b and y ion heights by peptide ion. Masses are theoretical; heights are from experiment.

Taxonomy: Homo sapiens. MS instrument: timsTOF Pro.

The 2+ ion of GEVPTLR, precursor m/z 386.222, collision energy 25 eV
BEGIN PEAKS
486.303 | 1.00 y4
389.251 | 0.26 y3
288.203 | 0.08 y2
585.372 | 0.06 y5
286.140 | 0.02 b3
END PEAKS

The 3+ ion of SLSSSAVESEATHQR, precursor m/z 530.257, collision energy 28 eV
BEGIN PEAKS
828.396 | 1.00 y7
651.308 | 0.58 y12^2
564.276 | 0.53 y10^2
694.824 | 0.51 y13^2
541.284 | 0.49 y4
479.223 | 0.48 y8^2
440.236 | 0.46 y3
741.364 | 0.44 y6
528.757 | 0.33 y9^2
957.438 | 0.31 y8
414.702 | 0.29 y7^2
612.321 | 0.28 y5
607.792 | 0.27 y11^2
1056.507 | 0.15 y9
END PEAKS

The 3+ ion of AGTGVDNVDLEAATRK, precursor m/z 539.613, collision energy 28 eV
BEGIN PEAKS
475.299 | 1.00 y4
675.378 | 0.66 y6
616.318 | 0.66 y11^2
903.489 | 0.53 y8
546.336 | 0.49 y5
788.462 | 0.29 y7
END PEAKS

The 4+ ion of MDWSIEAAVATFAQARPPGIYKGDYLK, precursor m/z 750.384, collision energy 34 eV
BEGIN PEAKS
443.737 | 1.00 y7^2
520.186 | 0.92 b4
838.960 | 0.62 y15^2
423.260 | 0.58 y3
633.270 | 0.49 b5
595.309 | 0.47 y5
500.279 | 0.46 y8^2
538.287 | 0.43 y4
803.441 | 0.43 y14^2
999.551 | 0.42 y8
1048.070 | 0.40 y19^2
963.018 | 0.39 y17^2
998.536 | 0.38 y18^2
1288.634 | 0.37 b24^2
912.494 | 0.33 y16^2
886.467 | 0.32 y7
762.313 | 0.30 b6
1083.589 | 0.27 y20^2
971.978 | 0.22 b18^2
433.154 | 0.21 b3
1183.629 | 0.17 y22^2
904.387 | 0.16 b8
1119.108 | 0.15 y21^2
833.350 | 0.15 b7
1003.455 | 0.10 b9
END PEAKS

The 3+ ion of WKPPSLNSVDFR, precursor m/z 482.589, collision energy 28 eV
BEGIN PEAKS
623.315 | 1.00 y5
437.214 | 0.72 y3
322.187 | 0.71 y2
937.474 | 0.69 y8
737.358 | 0.67 y6
596.319 | 0.51 b5
630.341 | 0.50 y11^2
315.182 | 0.46 b2
517.767 | 0.40 y9^2
536.283 | 0.40 y4
636.325 | 0.35 b11^2
709.403 | 0.34 b6
1124.573 | 0.34 b10
566.293 | 0.31 y10^2
1034.526 | 0.30 y9
425.725 | 0.16 y7^2
910.478 | 0.05 b8
END PEAKS